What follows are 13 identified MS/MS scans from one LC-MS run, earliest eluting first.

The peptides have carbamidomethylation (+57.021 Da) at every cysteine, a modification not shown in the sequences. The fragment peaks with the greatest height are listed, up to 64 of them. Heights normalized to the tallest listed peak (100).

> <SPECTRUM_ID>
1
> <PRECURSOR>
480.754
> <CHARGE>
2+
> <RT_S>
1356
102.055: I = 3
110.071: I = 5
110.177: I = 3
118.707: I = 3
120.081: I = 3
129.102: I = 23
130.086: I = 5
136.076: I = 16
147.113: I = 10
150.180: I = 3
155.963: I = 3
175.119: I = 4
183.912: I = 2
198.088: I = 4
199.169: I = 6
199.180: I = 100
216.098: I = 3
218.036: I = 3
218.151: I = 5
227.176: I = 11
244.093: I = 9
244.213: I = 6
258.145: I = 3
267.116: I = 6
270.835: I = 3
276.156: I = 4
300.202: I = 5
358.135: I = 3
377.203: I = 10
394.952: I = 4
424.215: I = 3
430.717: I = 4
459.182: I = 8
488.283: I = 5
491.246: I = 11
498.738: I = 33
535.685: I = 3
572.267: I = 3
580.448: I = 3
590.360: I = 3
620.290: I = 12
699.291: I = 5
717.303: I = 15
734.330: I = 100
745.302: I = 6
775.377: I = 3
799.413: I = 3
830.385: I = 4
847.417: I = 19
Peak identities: y(1) +K = 147.113 | y(2) +E = 276.156 | y(3) +T = 377.203 | y(4) +N = 491.246 | y(5) +E = 620.290 | y(6) +N = 734.330 | y(7) +I = 847.417 | y(7)^2 = 424.215 | b(2) +LI = 227.176 | y(1)-H2O = 129.102 | y(1)-NH3 = 130.086 | y(2)-H2O = 258.145 | y(6)-NH3 = 717.303 | y(7)-NH3 = 830.385 | a(2) = 199.180 | internal NT-H2O = 198.088 | internal NT = 216.098 | internal NE = 244.093 | internal NEN = 358.135 | internal NENT = 459.182 | immonium E = 102.055
Proposed sequence: LINENTEK - 0.99
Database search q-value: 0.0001
Species: Entamoeba histolytica
Precursor neutral mass: 959.493 Da

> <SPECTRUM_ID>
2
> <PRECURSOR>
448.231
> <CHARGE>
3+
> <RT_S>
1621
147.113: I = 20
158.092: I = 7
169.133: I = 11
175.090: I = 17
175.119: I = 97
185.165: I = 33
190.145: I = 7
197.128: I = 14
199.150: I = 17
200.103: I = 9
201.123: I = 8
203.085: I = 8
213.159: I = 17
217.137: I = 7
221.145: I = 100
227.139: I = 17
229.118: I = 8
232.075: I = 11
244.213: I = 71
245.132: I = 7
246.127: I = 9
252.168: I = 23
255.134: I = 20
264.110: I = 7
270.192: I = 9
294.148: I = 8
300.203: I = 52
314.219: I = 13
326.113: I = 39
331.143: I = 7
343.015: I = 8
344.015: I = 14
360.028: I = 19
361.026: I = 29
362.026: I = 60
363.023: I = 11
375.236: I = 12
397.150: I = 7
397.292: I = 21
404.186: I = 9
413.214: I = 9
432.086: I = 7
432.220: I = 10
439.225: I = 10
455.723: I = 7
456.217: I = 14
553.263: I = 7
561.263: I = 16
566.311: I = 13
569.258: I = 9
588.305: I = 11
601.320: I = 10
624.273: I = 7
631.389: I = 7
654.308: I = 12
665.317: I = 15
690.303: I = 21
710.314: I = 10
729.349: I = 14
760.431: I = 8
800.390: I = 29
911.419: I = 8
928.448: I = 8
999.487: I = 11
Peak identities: y(1) +K = 147.113 | y(3) +HE = 413.214 | y(6) +NTT = 729.349 | y(7) +A = 800.390 | y(8) +Q = 928.448 | y(9) +A = 999.487 | b(2) +VL = 213.159 | y(8)-NH3 = 911.419 | y(8)-H2O^2 = 455.723 | y(8)-NH3^2 = 456.217 | a(2) = 185.165
Proposed sequence: VLMAQANTTHEK - 0.99
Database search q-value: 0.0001
Species: Entamoeba histolytica
Precursor neutral mass: 1341.671 Da

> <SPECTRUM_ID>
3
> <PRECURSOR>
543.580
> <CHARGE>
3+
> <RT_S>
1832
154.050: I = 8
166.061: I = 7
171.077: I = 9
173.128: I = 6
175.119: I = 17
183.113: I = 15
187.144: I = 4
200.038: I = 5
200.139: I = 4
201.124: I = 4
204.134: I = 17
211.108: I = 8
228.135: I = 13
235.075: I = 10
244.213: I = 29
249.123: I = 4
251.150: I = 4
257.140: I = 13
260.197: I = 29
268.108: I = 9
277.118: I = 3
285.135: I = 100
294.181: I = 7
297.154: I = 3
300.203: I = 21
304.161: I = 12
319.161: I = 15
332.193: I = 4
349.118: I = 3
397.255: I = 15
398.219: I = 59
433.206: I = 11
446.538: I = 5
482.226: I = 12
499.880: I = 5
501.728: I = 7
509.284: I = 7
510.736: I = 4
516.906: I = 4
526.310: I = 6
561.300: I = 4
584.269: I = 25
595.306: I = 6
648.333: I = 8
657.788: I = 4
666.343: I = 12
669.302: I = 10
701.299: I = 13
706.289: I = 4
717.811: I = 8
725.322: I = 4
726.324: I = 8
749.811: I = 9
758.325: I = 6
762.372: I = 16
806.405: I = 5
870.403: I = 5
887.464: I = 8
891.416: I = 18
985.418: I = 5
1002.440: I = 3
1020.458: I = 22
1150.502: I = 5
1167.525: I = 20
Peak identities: y(1) +R = 175.119 | y(2) +E = 304.161 | y(3) +E = 433.206 | y(4) +K = 561.300 | y(5) +S = 648.333 | y(6) +N = 762.372 | y(7) +E = 891.416 | y(8) +E = 1020.458 | y(8)^2 = 510.736 | y(9) +F = 1167.525 | y(9)^2 = 584.269 | y(10)^2 +M[Oxidation] = 657.788 | y(11)^2 +S = 701.299 | y(12)^2 +N = 758.325 | b(2) +LN = 228.135 | y(8)-H2O = 1002.440 | y(8)-H2O^2 = 501.728 | y(9)-NH3 = 1150.502 | y(11)-CH4SO^2 = 669.302 | y(12)-CH4SO^2 = 726.324 | y(12)-NH3^2 = 749.811 | b(2)-NH3 = 211.108 | b(3)-H2O = 297.154 | a(2) = 200.139 | internal NSM[Oxidation] = 349.118
Proposed sequence: LNSM[Oxidation]FEENSKEER - 0.99
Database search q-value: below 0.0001
Species: Entamoeba histolytica
Precursor neutral mass: 1627.718 Da

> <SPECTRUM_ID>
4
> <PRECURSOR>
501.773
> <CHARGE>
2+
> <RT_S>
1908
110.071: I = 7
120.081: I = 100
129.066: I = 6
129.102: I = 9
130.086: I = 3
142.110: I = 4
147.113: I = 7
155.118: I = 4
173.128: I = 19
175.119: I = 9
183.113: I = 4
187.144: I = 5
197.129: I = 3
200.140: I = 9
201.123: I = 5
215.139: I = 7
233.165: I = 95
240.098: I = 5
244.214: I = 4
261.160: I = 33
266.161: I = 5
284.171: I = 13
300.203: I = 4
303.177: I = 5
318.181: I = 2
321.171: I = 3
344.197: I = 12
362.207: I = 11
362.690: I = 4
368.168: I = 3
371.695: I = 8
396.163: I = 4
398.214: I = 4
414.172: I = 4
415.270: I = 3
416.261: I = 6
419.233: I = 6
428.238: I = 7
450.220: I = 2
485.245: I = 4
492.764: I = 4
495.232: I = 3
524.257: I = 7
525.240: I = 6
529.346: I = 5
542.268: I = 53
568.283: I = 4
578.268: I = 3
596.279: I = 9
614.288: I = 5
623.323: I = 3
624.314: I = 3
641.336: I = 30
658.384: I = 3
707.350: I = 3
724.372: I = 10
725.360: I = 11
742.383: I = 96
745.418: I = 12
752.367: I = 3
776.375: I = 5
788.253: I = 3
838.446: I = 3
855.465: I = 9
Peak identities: y(1) +K = 147.113 | y(2) +H = 284.171 | y(3) +N = 398.214 | y(4) +S = 485.245 | y(5) +G = 542.268 | y(6) +V = 641.336 | y(6)^2 = 321.171 | y(7) +T = 742.383 | y(7)^2 = 371.695 | y(8) +L = 855.465 | y(8)^2 = 428.238 | b(2) +FL = 261.160 | b(3) +T = 362.207 | y(1)-H2O = 129.102 | y(1)-NH3 = 130.086 | y(2)-H2O = 266.161 | y(5)-H2O = 524.257 | y(5)-NH3 = 525.240 | y(6)-H2O = 623.323 | y(6)-NH3 = 624.314 | y(7)-H2O = 724.372 | y(7)-NH3 = 725.360 | y(7)-H2O^2 = 362.690 | y(8)-NH3 = 838.446 | y(8)-H2O^2 = 419.233 | b(3)-H2O = 344.197 | a(2) = 233.165 | p-H2O^2 = 492.764 | internal TV-CO = 173.128 | internal TV-H2O = 183.113 | internal LT-CO = 187.144 | internal LT-H2O = 197.129 | internal TV = 201.123 | internal LT = 215.139 | internal GSNH = 396.163 | immonium H = 110.071 | immonium F = 120.081
Proposed sequence: FLTVGSNHK - 0.99
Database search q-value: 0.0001
Species: Entamoeba histolytica
Precursor neutral mass: 1001.531 Da

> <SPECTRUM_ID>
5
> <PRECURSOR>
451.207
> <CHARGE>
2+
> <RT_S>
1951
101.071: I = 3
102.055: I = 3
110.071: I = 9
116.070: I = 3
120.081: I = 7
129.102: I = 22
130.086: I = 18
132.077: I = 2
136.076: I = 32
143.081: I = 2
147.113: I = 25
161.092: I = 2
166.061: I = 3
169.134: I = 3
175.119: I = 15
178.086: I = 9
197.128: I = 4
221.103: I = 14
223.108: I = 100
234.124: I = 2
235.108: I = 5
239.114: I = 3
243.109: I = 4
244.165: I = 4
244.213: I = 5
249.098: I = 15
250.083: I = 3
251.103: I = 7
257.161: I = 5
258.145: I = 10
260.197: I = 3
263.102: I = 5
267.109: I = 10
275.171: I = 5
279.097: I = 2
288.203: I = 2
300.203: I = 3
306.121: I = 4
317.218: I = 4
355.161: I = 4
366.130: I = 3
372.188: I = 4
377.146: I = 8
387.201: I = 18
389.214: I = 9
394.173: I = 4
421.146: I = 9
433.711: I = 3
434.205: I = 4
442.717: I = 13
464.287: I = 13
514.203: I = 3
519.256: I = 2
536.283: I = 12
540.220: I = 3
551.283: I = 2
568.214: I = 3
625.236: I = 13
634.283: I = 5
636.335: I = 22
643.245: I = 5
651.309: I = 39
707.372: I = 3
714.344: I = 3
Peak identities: y(1) +K = 147.113 | y(2) +Q = 275.171 | y(3) +N = 389.214 | y(4) +F = 536.283 | y(5) +D = 651.309 | b(2) +SY = 251.103 | b(3) +D = 366.130 | y(1)-H2O = 129.102 | y(1)-NH3 = 130.086 | y(2)-H2O = 257.161 | y(2)-NH3 = 258.145 | y(3)-NH3 = 372.188 | y(4)-NH3 = 519.256 | y(5)-NH3 = 634.283 | a(2) = 223.108 | internal DF-CO = 235.108 | internal NQ = 243.109 | internal DF = 263.102 | internal YD = 279.097 | internal DFN = 377.146 | immonium Q = 101.071 | immonium F = 120.081 | immonium Y = 136.076
Proposed sequence: SYDFNQK - 0.99
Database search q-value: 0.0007
Species: Entamoeba histolytica
Precursor neutral mass: 900.399 Da

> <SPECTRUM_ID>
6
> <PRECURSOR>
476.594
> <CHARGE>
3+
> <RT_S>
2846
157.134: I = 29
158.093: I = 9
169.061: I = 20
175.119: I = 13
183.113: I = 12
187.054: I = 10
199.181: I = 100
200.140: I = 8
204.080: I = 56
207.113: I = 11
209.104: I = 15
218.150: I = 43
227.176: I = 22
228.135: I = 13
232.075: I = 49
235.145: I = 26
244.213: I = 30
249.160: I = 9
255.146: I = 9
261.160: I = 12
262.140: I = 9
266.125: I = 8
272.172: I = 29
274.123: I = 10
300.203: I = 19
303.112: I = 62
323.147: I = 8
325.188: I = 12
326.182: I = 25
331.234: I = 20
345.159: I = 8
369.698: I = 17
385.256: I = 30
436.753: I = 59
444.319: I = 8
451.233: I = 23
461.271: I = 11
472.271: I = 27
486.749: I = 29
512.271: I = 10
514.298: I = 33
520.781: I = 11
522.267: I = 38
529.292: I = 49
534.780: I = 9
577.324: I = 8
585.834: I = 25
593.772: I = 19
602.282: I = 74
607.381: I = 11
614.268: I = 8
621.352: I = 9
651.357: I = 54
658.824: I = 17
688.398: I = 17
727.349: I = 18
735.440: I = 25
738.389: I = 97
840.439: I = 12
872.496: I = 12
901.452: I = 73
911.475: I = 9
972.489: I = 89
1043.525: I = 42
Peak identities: y(2) +AK = 218.150 | y(3) +L = 331.234 | y(4) +I = 444.319 | y(5) +Y = 607.381 | y(6) +Q = 735.440 | y(7) +H = 872.496 | y(7)^2 = 436.753 | y(8)^2 +A = 472.271 | y(9)^2 +N = 529.292 | y(10)^2 +L = 585.834 | y(11)^2 +A = 621.352 | y(2)-H2O = 200.140 | y(9)-NH3^2 = 520.781 | y(10)-NH3^2 = 577.324 | b(2)-H2O = 169.061
Proposed sequence: EGALNAHQYILAK - 0.99
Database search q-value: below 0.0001
Precursor neutral mass: 1426.760 Da
Probable co-eluting peptide: ILCAAYSHELPR/3 at m/z 477.25, with y(1) = 175.119 | b(2) = 227.176 | y(2) = 272.172 | y(3) = 385.256 | y(4) = 514.298 | y(5) = 651.357 | y(6) = 738.389 | y(7) = 901.452 | y(8) = 972.489 | y(9) = 1043.525

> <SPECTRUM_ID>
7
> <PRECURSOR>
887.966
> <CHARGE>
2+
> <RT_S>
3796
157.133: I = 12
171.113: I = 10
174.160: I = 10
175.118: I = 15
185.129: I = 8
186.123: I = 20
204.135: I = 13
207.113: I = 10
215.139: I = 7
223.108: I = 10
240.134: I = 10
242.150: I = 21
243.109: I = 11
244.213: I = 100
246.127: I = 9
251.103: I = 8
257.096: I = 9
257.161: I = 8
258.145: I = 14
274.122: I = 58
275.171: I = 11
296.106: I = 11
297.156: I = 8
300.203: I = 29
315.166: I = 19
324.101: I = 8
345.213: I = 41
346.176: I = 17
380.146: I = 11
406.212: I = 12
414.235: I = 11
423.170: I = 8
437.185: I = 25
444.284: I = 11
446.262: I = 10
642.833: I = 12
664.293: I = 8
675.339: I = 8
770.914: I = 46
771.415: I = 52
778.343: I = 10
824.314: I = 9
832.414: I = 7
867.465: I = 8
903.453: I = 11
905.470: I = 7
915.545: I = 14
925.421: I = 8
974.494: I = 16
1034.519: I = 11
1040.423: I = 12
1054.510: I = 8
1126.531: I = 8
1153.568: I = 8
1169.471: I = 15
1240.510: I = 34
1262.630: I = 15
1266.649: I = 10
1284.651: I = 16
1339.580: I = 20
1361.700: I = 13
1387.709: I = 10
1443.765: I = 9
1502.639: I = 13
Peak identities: y(2) +GK = 204.135 | y(4) +IE = 446.262 | y(8) = 905.470 | y(9) +E = 1034.519 | y(11) +DI = 1262.630 | y(12) +V = 1361.700 | b(2) +GK = 186.123 | b(3) +E = 315.166 | b(4) +V = 414.235 | b(3)-H2O = 297.156
Proposed sequence: GKEVVDIECVSIIEGK - 0.90
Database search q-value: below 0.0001
Species: Entamoeba histolytica
Precursor neutral mass: 1773.917 Da

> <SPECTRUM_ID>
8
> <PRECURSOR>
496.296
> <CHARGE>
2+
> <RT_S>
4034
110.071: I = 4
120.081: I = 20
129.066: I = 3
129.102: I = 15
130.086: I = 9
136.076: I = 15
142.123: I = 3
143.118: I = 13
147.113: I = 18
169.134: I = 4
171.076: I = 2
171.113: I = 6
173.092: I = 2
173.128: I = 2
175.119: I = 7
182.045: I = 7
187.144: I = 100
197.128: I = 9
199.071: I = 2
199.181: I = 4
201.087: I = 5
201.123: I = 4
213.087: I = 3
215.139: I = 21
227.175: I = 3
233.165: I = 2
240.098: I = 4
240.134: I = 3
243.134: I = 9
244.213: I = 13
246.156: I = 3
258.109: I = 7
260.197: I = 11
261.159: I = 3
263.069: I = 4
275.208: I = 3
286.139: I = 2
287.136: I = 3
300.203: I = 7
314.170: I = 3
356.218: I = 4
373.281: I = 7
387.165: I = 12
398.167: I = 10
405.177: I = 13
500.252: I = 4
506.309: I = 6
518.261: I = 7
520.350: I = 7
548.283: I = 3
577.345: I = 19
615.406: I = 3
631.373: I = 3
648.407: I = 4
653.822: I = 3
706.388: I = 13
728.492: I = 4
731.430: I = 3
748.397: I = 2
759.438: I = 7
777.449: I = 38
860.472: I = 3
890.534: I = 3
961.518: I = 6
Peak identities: y(1) +K = 147.113 | y(2) +L = 260.197 | y(3) +L = 373.281 | y(4) +F = 520.350 | y(5) +Q = 648.407 | y(6) +E = 777.449 | y(7) +I = 890.534 | b(2) +TI = 215.139 | y(1)-H2O = 129.102 | y(1)-NH3 = 130.086 | y(6)-H2O = 759.438 | b(2)-H2O = 197.128 | a(2) = 187.144 | internal LL-CO = 199.181 | internal LL = 227.175 | internal FL-CO = 233.165 | internal EQ-H2O = 240.098 | internal IE = 243.134 | internal EQ = 258.109 | internal FL = 261.159 | internal EQF-H2O = 387.165 | internal EQF = 405.177 | internal IEQF = 518.261 | immonium F = 120.081
Proposed sequence: TIEQFLLK - 0.99
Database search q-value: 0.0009
Precursor neutral mass: 990.577 Da

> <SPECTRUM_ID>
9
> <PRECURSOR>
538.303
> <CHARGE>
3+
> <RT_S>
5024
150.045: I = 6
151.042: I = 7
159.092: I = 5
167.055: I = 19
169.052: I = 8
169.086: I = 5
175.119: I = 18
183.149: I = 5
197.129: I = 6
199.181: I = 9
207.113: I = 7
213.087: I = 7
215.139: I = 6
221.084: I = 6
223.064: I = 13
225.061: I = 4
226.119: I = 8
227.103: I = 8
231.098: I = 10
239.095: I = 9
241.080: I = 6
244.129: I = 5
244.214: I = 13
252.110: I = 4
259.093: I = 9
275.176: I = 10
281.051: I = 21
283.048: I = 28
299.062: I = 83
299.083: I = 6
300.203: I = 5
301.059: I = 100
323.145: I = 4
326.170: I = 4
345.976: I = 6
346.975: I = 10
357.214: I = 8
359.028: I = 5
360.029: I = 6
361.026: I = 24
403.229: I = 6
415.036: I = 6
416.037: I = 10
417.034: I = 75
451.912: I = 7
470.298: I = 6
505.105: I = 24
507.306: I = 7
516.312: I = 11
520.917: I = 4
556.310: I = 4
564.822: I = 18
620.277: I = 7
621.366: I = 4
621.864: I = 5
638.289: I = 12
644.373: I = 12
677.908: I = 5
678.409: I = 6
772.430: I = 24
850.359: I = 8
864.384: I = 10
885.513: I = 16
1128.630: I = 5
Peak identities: y(1) +R = 175.119 | y(3) +LD = 403.229 | y(4) +L = 516.312 | y(5) +Q = 644.373 | y(6) +Q = 772.430 | y(7) +L = 885.513 | y(8)^2 +K = 507.306 | y(9) +D = 1128.630 | y(9)^2 = 564.822 | y(10)^2 +I = 621.366 | y(11)^2 +L = 677.908 | b(2) +EE = 259.093 | y(9)-NH3^2 = 556.310 | b(2)-H2O = 241.080 | a(2) = 231.098 | y(10)^2 13C = 621.864 | y(11)^2 13C = 678.409
Proposed sequence: EELIDKLQQLLDR - 0.99
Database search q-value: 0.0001
Species: Entamoeba histolytica
Precursor neutral mass: 1611.887 Da

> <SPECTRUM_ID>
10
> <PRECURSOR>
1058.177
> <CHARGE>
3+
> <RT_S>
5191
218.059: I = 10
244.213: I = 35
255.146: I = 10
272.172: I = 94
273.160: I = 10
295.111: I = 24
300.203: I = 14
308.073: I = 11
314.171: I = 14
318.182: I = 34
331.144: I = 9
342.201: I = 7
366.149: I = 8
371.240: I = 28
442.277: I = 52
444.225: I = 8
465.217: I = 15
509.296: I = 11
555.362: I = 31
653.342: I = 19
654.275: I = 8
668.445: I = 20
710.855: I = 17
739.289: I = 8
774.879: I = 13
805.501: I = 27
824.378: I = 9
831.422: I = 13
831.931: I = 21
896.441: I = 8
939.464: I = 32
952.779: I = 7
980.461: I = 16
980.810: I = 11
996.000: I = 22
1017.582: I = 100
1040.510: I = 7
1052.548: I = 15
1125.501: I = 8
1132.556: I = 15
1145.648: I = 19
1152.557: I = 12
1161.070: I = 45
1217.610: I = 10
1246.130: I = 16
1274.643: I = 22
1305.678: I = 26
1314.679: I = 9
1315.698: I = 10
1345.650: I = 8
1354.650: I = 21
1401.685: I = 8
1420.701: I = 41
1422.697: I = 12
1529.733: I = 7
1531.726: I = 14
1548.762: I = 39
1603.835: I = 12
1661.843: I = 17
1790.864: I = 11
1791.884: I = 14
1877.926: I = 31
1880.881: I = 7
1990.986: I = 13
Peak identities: y(2) +PR = 272.172 | y(3) +V = 371.240 | y(4) +A = 442.277 | y(5) +I = 555.362 | y(6) +L = 668.445 | y(7) +H = 805.501 | y(9) +PD = 1017.582 | y(9)^2 = 509.296 | y(10) +Q = 1145.648 | y(11) +C = 1305.678 | y(11)^2 = 653.342 | y(12) +D = 1420.701 | y(12)^2 = 710.855 | y(13) +Q = 1548.762 | y(13)^2 = 774.879 | y(14) +I = 1661.843 | y(14)^2 = 831.422 | y(15) +E = 1790.864 | y(16) +S = 1877.926 | y(16)^2 = 939.464 | y(17) +L = 1990.986 | y(17)^2 = 996.000 | y(18)^2 +L = 1052.548 | y(19)^2 +C = 1132.556 | y(20)^2 +G = 1161.070 | y(21)^2 +L = 1217.610 | y(22)^2 +G = 1246.130 | y(23)^2 +G = 1274.643 | y(24)^2 +C = 1354.650 | b(3) +VAF = 318.182 | b(4) +M[Oxidation] = 465.217 | b(7) +CGG = 739.289 | y(2)-NH3 = 255.146 | y(13)-NH3 = 1531.726 | y(20)-NH3^2 = 1152.557 | y(24)-H2O^2 = 1345.650 | internal CG = 218.059 | internal FM[Oxidation] = 295.111 | internal M[Oxidation]C = 308.073 | internal LGC = 331.144 | internal AFM[Oxidation] = 366.149 | internal LGCL = 444.225 | y(14)^2 13C = 831.931
Proposed sequence: VAFM[Oxidation]CGGLGCLLSEIQDCQPDHLIAVPR - 0.99
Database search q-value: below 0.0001
Species: Entamoeba histolytica
Precursor neutral mass: 3171.509 Da

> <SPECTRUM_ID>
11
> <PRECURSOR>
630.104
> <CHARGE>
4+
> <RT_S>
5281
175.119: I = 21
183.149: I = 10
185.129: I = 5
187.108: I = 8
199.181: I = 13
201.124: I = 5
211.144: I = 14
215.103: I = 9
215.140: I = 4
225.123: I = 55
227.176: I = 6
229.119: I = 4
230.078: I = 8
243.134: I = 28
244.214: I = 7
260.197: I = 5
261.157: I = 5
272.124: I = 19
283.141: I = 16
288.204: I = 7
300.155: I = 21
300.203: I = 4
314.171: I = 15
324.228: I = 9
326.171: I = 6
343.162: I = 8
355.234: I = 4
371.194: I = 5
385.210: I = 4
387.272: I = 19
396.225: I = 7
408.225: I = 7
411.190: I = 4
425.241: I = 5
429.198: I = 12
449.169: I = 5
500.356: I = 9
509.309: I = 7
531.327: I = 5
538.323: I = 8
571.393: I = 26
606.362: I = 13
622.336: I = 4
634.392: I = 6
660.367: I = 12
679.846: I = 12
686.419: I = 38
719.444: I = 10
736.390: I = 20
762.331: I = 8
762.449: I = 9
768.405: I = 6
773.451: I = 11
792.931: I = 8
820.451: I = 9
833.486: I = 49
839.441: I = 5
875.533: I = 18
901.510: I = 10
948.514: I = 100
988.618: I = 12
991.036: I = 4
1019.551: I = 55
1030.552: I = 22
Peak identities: y(1) +R = 175.119 | y(4) +EVK = 531.327 | y(5) +E = 660.367 | y(6) +I = 773.451 | y(7) +Q = 901.510 | y(8) +E = 1030.552 | y(10)^2 +NV = 622.336 | y(11)^2 +D = 679.846 | y(12)^2 +L = 736.390 | y(13)^2 +L = 792.931 | b(2) +VD = 215.103 | b(4) +PI = 425.241 | b(5) +L = 538.323 | b(8) +PGQ = 820.451 | a(2) = 187.108
Proposed sequence: VDPILPGQILLDNVEQIEEVKR - 0.99
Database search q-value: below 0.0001
Species: Entamoeba histolytica
Precursor neutral mass: 2516.387 Da

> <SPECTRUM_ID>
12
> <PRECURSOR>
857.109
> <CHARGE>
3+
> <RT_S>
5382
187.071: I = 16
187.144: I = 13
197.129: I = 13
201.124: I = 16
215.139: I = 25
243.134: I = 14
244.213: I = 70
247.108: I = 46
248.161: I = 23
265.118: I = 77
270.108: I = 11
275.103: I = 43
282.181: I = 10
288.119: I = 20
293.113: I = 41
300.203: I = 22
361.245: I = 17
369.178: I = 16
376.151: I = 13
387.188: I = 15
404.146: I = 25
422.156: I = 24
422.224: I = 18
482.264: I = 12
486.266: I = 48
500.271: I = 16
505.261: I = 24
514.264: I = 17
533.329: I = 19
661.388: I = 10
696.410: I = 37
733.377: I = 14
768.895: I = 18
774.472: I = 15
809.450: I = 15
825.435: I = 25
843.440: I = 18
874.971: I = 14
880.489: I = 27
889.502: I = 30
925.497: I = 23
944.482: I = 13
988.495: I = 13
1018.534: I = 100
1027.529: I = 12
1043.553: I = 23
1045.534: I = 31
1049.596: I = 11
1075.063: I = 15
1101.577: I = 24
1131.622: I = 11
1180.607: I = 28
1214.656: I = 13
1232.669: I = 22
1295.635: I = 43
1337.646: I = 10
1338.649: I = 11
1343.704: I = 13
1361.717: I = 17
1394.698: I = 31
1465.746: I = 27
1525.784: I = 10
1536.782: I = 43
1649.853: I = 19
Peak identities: y(2) +TK = 248.161 | y(3) +L = 361.245 | y(5) +TA = 533.329 | y(6) +Q = 661.388 | y(7) +L = 774.472 | y(8) +D = 889.502 | y(9) +E = 1018.534 | y(10) +L = 1131.622 | y(11) +T = 1232.669 | y(12) +E = 1361.717 | b(4) = 486.266 | b(6) +PI = 696.410 | b(7) +M[Oxidation] = 843.440 | b(7)^2 = 422.224 | b(8) +T = 944.482 | b(9) +T = 1045.534 | b(11) +YE = 1337.646 | y(11)-H2O = 1214.656 | y(12)-H2O = 1343.704 | b(7)-H2O = 825.435 | b(8)-CH4SO = 880.489 | b(9)-H2O = 1027.529 | b(9)-H2O^2 = 514.264 | b(11) 13C = 1338.649
Proposed sequence: RLTDPIM[Oxidation]TTYETLEDLQTALTK - 0.99
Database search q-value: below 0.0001
Species: Entamoeba histolytica
Precursor neutral mass: 2568.305 Da

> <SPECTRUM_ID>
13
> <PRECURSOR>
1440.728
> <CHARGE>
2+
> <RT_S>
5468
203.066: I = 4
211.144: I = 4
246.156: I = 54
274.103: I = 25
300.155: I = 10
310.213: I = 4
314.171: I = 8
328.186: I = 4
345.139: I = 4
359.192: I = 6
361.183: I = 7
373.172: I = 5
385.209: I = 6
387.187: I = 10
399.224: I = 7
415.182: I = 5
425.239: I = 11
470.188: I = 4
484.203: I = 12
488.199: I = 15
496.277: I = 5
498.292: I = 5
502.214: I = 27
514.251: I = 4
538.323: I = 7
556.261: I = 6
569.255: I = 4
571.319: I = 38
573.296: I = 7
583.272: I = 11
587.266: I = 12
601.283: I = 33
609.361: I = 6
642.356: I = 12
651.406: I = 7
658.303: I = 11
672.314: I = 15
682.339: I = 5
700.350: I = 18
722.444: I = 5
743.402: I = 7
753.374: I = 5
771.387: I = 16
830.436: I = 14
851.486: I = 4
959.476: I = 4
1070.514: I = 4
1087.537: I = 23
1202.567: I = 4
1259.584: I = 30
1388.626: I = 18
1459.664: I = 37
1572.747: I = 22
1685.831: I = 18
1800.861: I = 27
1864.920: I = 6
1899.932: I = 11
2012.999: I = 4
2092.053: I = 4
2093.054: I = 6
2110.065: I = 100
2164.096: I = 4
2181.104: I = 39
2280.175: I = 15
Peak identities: y(2) +AR = 246.156 | y(3) +D = 361.183 | y(5) +PI = 571.319 | y(6) +A = 642.356 | y(7) +T = 743.402 | y(8) +S = 830.436 | y(9) +E = 959.476 | y(10) +Q = 1087.537 | y(11) +D = 1202.567 | y(12) +G = 1259.584 | y(13) +E = 1388.626 | y(14) +A = 1459.664 | y(15) +I = 1572.747 | y(16) +I = 1685.831 | y(17) +D = 1800.861 | y(18) +V = 1899.932 | y(19) +L = 2012.999 | y(20) +P = 2110.065 | y(21) +A = 2181.104 | y(22) +V = 2280.175 | b(2) +SD = 203.066 | b(3) +A = 274.103 | b(4) +I = 387.187 | b(5) +D = 502.214 | b(6) +V = 601.283 | b(7) +V = 700.350 | b(8) +A = 771.387 | y(10)-NH3 = 1070.514 | y(20)-H2O = 2092.053 | y(20)-NH3 = 2093.054 | b(5)-H2O = 484.203 | b(6)-H2O = 583.272 | b(7)-H2O = 682.339 | b(8)-H2O = 753.374 | a(4) = 359.192 | internal PL = 211.144 | internal DAI = 300.155 | internal PLV = 310.213 | internal DVV = 314.171 | internal IDV = 328.186 | internal QES = 345.139 | internal DVVA = 385.209 | internal AIDV = 399.224 | internal DAID = 415.182 | internal PLVD = 425.239 | internal PLVDI = 538.323 | internal PLVDII = 651.406
Proposed sequence: SDAIDVVAPLVDIIAEGDQESTAPIDAR - 0.99
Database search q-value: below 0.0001
Species: Entamoeba histolytica
Precursor neutral mass: 2879.441 Da

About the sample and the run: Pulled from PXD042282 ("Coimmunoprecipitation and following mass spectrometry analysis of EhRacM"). Origin (species): Entamoeba histolytica HM-1:IMSS. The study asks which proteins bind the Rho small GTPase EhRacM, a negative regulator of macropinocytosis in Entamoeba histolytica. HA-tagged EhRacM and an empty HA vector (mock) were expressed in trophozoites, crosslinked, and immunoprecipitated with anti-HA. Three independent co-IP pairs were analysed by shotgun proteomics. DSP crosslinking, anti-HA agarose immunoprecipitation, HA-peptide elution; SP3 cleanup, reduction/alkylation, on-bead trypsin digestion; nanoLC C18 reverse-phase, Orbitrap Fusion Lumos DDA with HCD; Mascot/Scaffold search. Sample details: strain: HM-1:IMSS; material: trophozoites; genotype: empty vector (pEhEx-HA mock); treatment: DSP crosslinking; medium: BIS medium; extract: anti-HA co-immunoprecipitation eluate. Enzyme: trypsin. The experiment used Orbitrap Fusion Lumos as its mass spectrometer.